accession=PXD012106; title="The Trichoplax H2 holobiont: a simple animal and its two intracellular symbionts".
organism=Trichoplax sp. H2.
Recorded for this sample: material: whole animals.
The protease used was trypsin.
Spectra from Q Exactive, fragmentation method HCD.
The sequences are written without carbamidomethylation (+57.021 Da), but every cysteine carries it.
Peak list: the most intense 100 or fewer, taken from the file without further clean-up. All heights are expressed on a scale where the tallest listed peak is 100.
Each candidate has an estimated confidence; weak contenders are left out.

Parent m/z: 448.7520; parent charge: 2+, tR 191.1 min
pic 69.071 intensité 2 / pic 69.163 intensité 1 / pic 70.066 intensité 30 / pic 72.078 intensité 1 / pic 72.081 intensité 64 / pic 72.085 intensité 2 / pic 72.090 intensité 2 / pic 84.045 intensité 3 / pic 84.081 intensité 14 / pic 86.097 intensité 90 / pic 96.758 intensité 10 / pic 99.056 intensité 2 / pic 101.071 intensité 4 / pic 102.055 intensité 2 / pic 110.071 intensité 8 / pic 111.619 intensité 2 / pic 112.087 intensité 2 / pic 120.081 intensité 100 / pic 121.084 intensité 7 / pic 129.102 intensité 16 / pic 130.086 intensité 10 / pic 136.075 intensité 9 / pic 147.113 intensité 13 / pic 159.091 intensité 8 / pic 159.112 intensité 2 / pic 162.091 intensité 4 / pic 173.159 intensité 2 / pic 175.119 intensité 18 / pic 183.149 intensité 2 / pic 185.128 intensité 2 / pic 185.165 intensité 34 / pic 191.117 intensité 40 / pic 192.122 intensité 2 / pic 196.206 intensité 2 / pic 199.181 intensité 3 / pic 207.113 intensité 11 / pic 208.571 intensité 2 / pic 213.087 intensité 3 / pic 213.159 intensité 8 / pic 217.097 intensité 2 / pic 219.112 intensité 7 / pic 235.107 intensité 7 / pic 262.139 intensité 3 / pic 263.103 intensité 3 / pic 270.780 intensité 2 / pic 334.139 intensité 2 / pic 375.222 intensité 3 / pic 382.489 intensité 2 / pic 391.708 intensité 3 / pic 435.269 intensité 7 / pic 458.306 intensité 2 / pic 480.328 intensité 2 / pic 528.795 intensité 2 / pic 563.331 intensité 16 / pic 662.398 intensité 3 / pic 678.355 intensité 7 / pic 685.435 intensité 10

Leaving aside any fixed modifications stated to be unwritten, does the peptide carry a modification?
Nope.

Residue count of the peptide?
Length: 7 residues.

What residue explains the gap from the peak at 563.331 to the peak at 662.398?
The distance between the peaks is 99.067, which fits the residue mass of valine (V), 99.068.

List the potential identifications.
1. FSVQFIR	95%

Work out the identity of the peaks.
72.081: imm. V
84.045: imm. Q-NH3
86.097: imm. L/I
101.071: imm. Q
112.087: imm. R-NH3
120.081: imm. F
121.084: imm. F isotope
175.119: y1
207.113: a2
217.097: b2-H2O
235.107: b2
375.222: y6²⁺
435.269: y3
563.331: y4
662.398: y5

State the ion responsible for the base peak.
What appears at m/z 120.081 is imm. F, namely the immonium ion of phenylalanine.